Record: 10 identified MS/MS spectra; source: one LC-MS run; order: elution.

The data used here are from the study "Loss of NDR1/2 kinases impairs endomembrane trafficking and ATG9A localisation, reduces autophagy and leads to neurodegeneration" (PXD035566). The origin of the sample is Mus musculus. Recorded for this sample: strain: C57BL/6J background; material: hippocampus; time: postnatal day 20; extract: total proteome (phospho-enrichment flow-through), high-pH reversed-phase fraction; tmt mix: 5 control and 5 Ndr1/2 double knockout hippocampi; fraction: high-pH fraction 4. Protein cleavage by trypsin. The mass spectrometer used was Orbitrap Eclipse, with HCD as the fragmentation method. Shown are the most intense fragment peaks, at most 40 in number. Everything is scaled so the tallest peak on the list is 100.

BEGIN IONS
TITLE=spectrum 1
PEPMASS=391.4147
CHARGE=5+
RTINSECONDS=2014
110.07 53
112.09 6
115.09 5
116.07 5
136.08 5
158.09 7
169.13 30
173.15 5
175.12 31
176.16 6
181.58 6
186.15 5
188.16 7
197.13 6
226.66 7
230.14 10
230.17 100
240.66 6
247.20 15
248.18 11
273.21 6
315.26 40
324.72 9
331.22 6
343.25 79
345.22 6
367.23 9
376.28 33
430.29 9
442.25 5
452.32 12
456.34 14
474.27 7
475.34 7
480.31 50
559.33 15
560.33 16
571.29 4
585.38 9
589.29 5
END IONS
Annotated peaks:
  175.12 y1
  345.22 y3
  474.27 y4
  589.29 y5
  343.25 b1
  430.29 b2
  559.33 b3
  158.09 y1-NH3
  315.26 a1
  110.07 imm H
  112.09 imm R-NH3
  230.17 intact tag
Leading candidate: [TMT6plex]-LSEENRHLRDEGLR
Estimated confidence: secure
Monoisotopic mass: 1952.0391 Da
Source protein: Vesicle-associated membrane protein-associated protein A (Vapa, Q9WV55)

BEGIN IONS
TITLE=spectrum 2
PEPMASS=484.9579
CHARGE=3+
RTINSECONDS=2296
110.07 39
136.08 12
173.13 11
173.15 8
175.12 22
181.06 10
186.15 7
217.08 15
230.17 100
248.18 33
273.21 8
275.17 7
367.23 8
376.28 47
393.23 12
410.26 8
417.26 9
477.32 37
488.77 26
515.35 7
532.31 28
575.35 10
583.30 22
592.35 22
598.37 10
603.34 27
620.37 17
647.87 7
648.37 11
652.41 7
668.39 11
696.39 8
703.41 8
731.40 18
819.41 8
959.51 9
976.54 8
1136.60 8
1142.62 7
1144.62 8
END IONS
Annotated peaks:
  376.28 y1
  477.32 y2
  592.35 y3
  393.23 b1
  275.17 b2++
  620.37 b3
  976.54 b6
  488.77 b6++
  532.31 b2-NH3
  603.34 b3-NH3
  731.40 b4-NH3
  959.51 b6-NH3
  136.08 imm Y
  230.17 intact tag
Leading candidate: [TMT6plex]-YRAQLDTK[TMT6plex]
Estimated confidence: secure
Monoisotopic mass: 1451.8502 Da

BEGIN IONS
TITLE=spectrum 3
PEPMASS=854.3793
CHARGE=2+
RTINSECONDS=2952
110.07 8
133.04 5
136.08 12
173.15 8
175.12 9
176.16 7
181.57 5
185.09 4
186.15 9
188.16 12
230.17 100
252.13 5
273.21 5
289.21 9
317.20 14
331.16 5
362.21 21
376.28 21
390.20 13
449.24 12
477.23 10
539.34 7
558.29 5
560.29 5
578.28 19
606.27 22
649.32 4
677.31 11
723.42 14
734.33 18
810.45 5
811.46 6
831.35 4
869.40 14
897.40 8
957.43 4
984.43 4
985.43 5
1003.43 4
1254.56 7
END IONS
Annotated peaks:
  175.12 y1
  831.35 y6
  1003.43 y8
  390.20 b1
  558.29 b3
  985.43 y8-H2O
  1254.56 y11-CH4SO
  362.21 a1
  133.04 imm C(cam)
  136.08 imm Y
  230.17 intact tag
Leading candidate: [TMT6plex]-C[Carbamidomethyl]PAM[Oxidation]ATYC[Carbamidomethyl]MTTR
Estimated confidence: probable
Monoisotopic mass: 1706.7451 Da
Source protein: Ly-6/neurotoxin-like protein 1 (Lynx1, P0DP60)
Likely interfering peptide: [TMT6plex]-SC[Carbamidomethyl]EAGYSPSYK[TMT6plex] (2+), giving y1 376.28, b2 477.23, y2 539.34, b3 606.27, b4 677.31, y4 723.42, b5 734.33, y5 810.45, b6 897.40, b7 984.43

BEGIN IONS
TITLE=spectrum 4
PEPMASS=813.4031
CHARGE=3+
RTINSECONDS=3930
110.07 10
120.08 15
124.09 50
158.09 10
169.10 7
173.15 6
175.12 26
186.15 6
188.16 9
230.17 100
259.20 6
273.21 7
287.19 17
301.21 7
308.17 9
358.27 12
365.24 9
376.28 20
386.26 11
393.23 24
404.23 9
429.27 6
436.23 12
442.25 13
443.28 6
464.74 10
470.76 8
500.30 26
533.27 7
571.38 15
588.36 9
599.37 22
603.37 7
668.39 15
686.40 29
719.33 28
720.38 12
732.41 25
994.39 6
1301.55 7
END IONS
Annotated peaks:
  175.12 y1
  404.23 y3
  533.27 y4
  719.33 y6
  994.39 y8
  287.19 b1
  386.26 b2
  443.28 b3
  500.30 b4
  599.37 b5
  686.40 b6
  158.09 y1-NH3
  1301.55 y11-NH3
  668.39 b6-H2O
  259.20 a1
  358.27 a2
  571.38 a5
  169.10 internal PA
  120.08 imm F
  230.17 intact tag
Leading candidate: [TMT6plex]-GVGGVSVTSFPARC[Carbamidomethyl]DGEEQTR
Estimated confidence: secure
Monoisotopic mass: 2437.1859 Da

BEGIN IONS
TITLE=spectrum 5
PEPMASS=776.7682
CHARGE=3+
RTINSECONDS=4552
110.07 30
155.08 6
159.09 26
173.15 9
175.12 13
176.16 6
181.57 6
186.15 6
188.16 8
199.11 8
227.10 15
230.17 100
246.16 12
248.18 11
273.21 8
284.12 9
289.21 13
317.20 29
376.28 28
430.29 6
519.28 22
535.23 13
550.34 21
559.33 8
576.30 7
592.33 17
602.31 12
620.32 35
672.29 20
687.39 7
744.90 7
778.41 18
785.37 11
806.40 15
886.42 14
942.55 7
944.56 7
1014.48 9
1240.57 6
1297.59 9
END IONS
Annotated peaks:
  376.28 y1
  550.34 y8++
  317.20 b1
  430.29 b2
  559.33 b3
  687.39 b4
  289.21 a1
  230.17 intact tag
Leading candidate: [TMT6plex]-SLEQAGALDDPNRGSLVK[TMT6plex]
Estimated confidence: probable
Monoisotopic mass: 2327.2851 Da
Source protein: Zinc finger and BTB domain containing 21 (Zbtb21, E9Q444)

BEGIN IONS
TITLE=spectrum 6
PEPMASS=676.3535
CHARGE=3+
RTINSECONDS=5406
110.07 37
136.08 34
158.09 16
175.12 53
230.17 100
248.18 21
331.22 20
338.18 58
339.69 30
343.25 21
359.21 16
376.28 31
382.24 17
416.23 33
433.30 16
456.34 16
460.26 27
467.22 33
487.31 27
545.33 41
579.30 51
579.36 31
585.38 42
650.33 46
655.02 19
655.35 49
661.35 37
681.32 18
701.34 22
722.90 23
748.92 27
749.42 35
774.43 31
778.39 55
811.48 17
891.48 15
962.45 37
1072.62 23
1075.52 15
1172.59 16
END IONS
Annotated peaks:
  175.12 y1
  338.18 y2
  467.22 y3
  681.32 y5
  359.21 b1
  339.69 b3++
  158.09 y1-NH3
  1172.59 y10-CH4SO
  661.35 b3-NH3
  774.43 b4-NH3
  331.22 a1
  655.02 precursor-CH4SO+++
  136.08 imm Y
  230.17 intact tag
Leading candidate: [TMT6plex]-EYRIPLPM[Oxidation]TVDEYR
Estimated confidence: probable
Monoisotopic mass: 2026.0397 Da
Source protein: Membrane-associated phosphatidylinositol transfer protein 2 (Pitpnm2, Q6ZPQ6)

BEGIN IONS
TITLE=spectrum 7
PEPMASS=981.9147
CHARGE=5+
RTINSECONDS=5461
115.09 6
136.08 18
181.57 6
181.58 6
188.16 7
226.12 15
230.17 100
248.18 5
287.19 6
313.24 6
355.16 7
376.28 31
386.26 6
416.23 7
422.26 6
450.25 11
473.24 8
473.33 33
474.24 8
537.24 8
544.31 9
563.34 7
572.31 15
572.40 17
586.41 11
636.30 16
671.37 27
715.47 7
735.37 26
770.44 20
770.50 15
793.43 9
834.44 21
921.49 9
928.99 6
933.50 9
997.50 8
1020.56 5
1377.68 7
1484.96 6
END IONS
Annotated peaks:
  376.28 y1
  572.40 y3
  770.50 y5
  1484.96 y9
  537.24 b2
  636.30 b3
  735.37 b4
  834.44 b5
  997.50 b6
  473.24 b2-CH4SO
  572.31 b3-CH4SO
  671.37 b4-CH4SO
  770.44 b5-CH4SO
  933.50 b6-CH4SO
  355.16 internal PQE
  715.47 internal K[TMT6plex]PIF
  136.08 imm Y
  230.17 intact tag
Leading candidate: [TMT6plex]-M[Oxidation]C[Carbamidomethyl]VVVYPQEGNSGAEETTDDLEEQHK[TMT6plex]PIFK[TMT6plex]PTPVK[TMT6plex]
Estimated confidence: probable
Monoisotopic mass: 4904.5388 Da
Source protein: Large neutral amino acids transporter small subunit 2 (Slc7a8, Q9QXW9)
Likely interfering peptide: [TMT6plex]-GYLTEQVNQDLPK[TMT6plex] (2+), giving b2 450.25, y2 473.33, b3 563.34, y3 586.41, b5 793.43, b6 921.49, b7 1020.56, b10 1377.68

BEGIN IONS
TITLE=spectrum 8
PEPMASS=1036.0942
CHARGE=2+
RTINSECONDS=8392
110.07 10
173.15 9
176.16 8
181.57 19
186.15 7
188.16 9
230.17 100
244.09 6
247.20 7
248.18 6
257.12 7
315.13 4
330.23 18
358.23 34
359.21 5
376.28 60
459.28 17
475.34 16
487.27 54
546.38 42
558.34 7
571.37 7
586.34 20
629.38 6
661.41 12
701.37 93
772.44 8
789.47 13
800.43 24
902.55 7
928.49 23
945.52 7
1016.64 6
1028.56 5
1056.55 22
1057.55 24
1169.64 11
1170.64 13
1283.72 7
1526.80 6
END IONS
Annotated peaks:
  376.28 y1
  475.34 y2
  546.38 y3
  661.41 y4
  789.47 y5
  902.55 y6
  358.23 b1
  487.27 b2
  586.34 b3
  701.37 b4
  800.43 b5
  928.49 b6
  1056.55 b7
  1169.64 b8
  772.44 y5-NH3
  330.23 a1
  459.28 a2
  558.34 a3
  1028.56 a7
  244.09 internal QD
  257.12 internal QQ
  315.13 internal QDA
  230.17 intact tag
  1057.55 b7 13C
  1170.64 b8 13C
Leading candidate: [TMT6plex]-QEVDVQQLIQDAVK[TMT6plex]
Estimated confidence: secure
Monoisotopic mass: 2070.1727 Da
Source protein: Gasdermin-E (Gsdme, Q9Z2D3)

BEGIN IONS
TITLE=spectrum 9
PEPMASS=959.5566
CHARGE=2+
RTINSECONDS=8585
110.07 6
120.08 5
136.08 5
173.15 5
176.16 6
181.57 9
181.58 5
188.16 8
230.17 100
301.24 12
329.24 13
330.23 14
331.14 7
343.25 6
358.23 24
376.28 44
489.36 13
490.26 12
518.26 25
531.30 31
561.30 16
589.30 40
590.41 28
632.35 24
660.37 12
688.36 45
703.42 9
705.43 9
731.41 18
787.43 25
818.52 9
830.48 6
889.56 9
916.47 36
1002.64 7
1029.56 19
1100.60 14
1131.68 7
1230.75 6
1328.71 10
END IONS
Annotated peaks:
  376.28 y1
  489.36 y2
  590.41 y3
  705.43 y4
  818.52 y5
  889.56 y6
  1002.64 y7
  1131.68 y8
  1230.75 y9
  358.23 b1
  518.26 b2
  589.30 b3
  688.36 b4
  787.43 b5
  916.47 b6
  1029.56 b7
  1100.60 b8
  1328.71 b10
  330.23 a1
  490.26 a2
  561.30 a3
  660.37 a4
  331.14 internal C[Carbamidomethyl]AV
  230.17 intact tag
Leading candidate: [TMT6plex]-QC[Carbamidomethyl]AVVELALDTIK[TMT6plex]
Estimated confidence: secure
Monoisotopic mass: 1917.1011 Da
Source protein: Protein unc-13 homolog A (Unc13a, Q4KUS2)

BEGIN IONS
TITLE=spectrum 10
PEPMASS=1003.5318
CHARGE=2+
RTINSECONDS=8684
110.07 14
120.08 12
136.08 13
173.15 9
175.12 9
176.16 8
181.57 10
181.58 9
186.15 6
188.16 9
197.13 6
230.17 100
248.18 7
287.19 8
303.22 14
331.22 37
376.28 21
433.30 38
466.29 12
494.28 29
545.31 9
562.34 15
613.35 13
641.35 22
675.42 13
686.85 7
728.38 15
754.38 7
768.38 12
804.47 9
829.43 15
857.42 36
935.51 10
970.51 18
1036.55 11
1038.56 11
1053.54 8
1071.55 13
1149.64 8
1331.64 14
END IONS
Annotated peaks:
  376.28 y1
  433.30 y2
  562.34 y3
  675.42 y4
  804.47 y5
  935.51 y6
  1036.55 y7
  1149.64 y8
  331.22 b1
  494.28 b2
  641.35 b3
  728.38 b4
  857.42 b5
  970.51 b6
  1071.55 b7
  1331.64 b9
  545.31 y3-NH3
  1053.54 b7-H2O
  303.22 a1
  466.29 a2
  613.35 a3
  829.43 a5
  120.08 imm F
  136.08 imm Y
  230.17 intact tag
Leading candidate: [TMT6plex]-TYFSELTMELEGK[TMT6plex]
Estimated confidence: secure
Monoisotopic mass: 2005.0484 Da
Source protein: Microtubule-actin cross-linking factor 1, isoforms 1/2/3/4 (Macf1, Q9QXZ0)